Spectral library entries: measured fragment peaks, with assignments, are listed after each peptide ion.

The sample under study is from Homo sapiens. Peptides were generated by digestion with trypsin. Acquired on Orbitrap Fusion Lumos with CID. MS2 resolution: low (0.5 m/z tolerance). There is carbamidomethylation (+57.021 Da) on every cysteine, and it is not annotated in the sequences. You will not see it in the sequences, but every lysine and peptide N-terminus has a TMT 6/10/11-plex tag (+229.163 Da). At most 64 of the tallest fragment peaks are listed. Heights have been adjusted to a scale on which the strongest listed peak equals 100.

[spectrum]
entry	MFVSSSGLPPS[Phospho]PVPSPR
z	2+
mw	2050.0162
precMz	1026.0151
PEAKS
361.34|8 = b1
376.24|8
456.32|20 = y4
508.20|13 = b2
607.27|17 = b3
652.24|39 = y6
694.32|8 = b4
781.18|8 = b5
850.09|8
868.37|16 = b6
885.34|20
907.23|10 = b7-H2O
915.43|71 = y9-H3PO4
925.50|47 = b7
933.42|11
946.02|8
949.43|10
954.26|13
958.69|8
960.56|27
962.24|14
967.88|19
981.64|8
983.04|10
985.98|36
987.13|75
990.95|10
992.04|13
993.32|87
996.66|25
997.59|9
999.23|14
1001.33|58
1002.54|38
1004.79|10
1006.23|60
1007.89|19
1009.47|22
1010.46|24 = a8
1011.69|9
1013.57|67 = y9
1016.68|11
1038.42|100 = b8
1039.70|9
1062.70|7
1077.26|8
1085.56|15 = y11-H3PO4
1098.80|9
1106.64|9
1117.88|39
1123.08|10
1131.13|13
1134.41|8
1172.63|9 = y12-H3PO4
1190.86|29
1245.53|14
1259.47|10 = y13-H3PO4
1301.74|33 = b11-H3PO4
1346.68|18 = y14-H3PO4
1368.63|11
1445.60|8 = y15-H3PO4
1497.93|8 = b13-H3PO4
1592.80|12 = y16-H3PO4
1595.74|11 = b13
ID confidence: 0.99

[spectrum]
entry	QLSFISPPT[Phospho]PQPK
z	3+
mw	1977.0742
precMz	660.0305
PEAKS
309.11|2
349.71|4 = y4++
376.21|4 = y1
391.22|9 = y5-H3PO4++
411.89|2
443.68|3
451.58|2
453.41|2
460.83|7
466.87|3
473.27|14 = y2
488.32|20 = y7-H3PO4++
492.93|4
505.22|5
530.48|2
537.19|100 = y7++
537.90|11
538.67|2
546.71|3
575.56|4
577.24|3
580.84|21 = y8++
582.84|2
589.02|2
601.17|3
606.53|14
607.24|3
610.97|2
620.34|5
633.92|2
635.38|5
637.12|2
640.24|18 = b10-H3PO4++
641.76|2
648.14|2
650.60|2
651.55|2
674.12|3
698.43|5 = y4
699.35|4
704.16|4
705.16|2
706.71|4
707.53|3
735.69|3
738.20|3
739.62|14
753.31|2
788.29|5
814.48|6
818.45|14 = b5
844.51|3
887.49|4 = b6-H2O
904.31|2
905.59|73 = b6
908.99|9
909.81|7
932.47|2
976.38|2
1161.51|2
1162.45|2
1163.32|2
1164.43|2
1182.63|3 = b9-H3PO4
ID confidence: 0.99

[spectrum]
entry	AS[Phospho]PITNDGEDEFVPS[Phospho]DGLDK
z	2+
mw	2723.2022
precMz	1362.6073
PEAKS
468.26|2 = b2
601.35|2
660.63|2
661.35|22 = y4
662.28|2 = y4 isotope
678.42|4 = b4
761.30|3 = b5-H2O
776.27|2 = y5
873.36|3
910.38|7 = b7-H3PO4
924.35|3 = y15-H3PO4++
941.63|3
942.47|53 = y7-H3PO4
943.61|6 = y7-H3PO4 isotope
990.34|2 = b7-H2O
1008.32|21 = b7
1040.43|16 = y7
1041.45|6
1188.63|4 = y9-H3PO4
1194.47|4 = b9
1211.58|8 = b10-H3PO4
1212.83|2
1255.83|26
1264.78|100
1273.59|2
1286.66|3 = y9
1287.54|2 = y9 isotope
1291.41|4 = b10-H2O
1295.40|2
1296.28|4
1299.69|4
1317.96|8
1329.84|3
1338.26|2
1344.85|5
1397.59|2 = y10-H2O
1422.24|3
1432.68|3 = y11-H3PO4
1438.52|4 = b11
1530.67|2 = y11
1569.66|3
1583.36|2
1584.25|3
1585.62|6 = b12
1586.75|11 = b13-H3PO4
1587.96|4
1618.72|22 = y13-H3PO4
1619.94|10
1666.64|8 = b13-H2O
1667.69|6
1668.75|5
1676.95|2
1677.65|3
1684.74|54 = b13
1685.77|13 = b13 isotope
1686.54|3
1716.69|8 = y13
1717.77|5 = y13 isotope
1725.36|3
1734.30|7
1847.73|2 = y15-H3PO4
1867.70|4
1948.55|4
1965.91|17 = b16-H3PO4
ID confidence: 0.98